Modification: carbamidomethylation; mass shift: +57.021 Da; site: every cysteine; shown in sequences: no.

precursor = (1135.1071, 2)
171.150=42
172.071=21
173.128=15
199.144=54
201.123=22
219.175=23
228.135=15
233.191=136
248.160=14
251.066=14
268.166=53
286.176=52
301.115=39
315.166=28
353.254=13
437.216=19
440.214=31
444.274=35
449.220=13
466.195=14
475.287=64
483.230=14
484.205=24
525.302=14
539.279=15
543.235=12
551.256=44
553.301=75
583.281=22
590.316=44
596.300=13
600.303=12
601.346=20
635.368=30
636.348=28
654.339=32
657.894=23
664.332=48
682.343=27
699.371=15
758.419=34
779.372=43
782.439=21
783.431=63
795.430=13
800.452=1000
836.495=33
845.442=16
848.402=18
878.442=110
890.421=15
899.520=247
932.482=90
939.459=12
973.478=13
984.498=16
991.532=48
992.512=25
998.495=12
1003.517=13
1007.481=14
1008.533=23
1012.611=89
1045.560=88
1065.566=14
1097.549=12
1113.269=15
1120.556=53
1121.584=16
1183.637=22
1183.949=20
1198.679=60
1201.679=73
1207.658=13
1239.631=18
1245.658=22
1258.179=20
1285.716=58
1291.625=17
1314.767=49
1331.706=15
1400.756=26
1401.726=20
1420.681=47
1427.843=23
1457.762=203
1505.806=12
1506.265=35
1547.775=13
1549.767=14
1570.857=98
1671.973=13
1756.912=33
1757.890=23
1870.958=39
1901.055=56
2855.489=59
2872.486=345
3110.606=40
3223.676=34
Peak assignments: {"a2+": 171.15, "int. NG": 172.07, "int. SL-CO": 173.13, "b2+": 199.14, "int. SL": 201.12, "int. LN": 228.14, "y2+": 248.16, "b3-H2O+": 268.17, "b3+": 286.18, "int. NGE": 301.12, "int. SLN": 315.17, "int. PLDN": 440.21, "y4+": 475.29, "b6-NH3+": 553.30, "y5+": 590.32, "b7-NH3+": 682.34, "b7+": 699.37, "y7-H2O+": 782.44, "y7-NH3+": 783.43, "b8-NH3+": 795.43, "y7+": 800.45, "y8+": 899.52, "b10+": 984.50, "y18++": 992.51, "y9+": 1012.61, "y10+": 1198.68, "y11+": 1285.72, "y12+": 1400.76, "y13+": 1457.76, "y14+": 1570.86, "y16+": 1756.91, "y17+": 1870.96}
Top hit: VVSLNGELGDSWIVPLDNLTK [0.99]
Mods: none; Elemental formula: C102H165N25O33; Mass error: -0.2 ppm; Share of listed intensity explained: 53%; Backbone bonds with an ion: 15 of 20; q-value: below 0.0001; Precursor neutral mass: 2268.200 Da

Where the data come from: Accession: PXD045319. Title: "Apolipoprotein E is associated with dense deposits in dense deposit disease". The biological source of the sample is Homo sapiens. Experimental condition: material: laser-microdissected glomeruli (FFPE kidney biopsy); clinical group: C3 glomerulonephritis. The proteins had been digested by trypsin.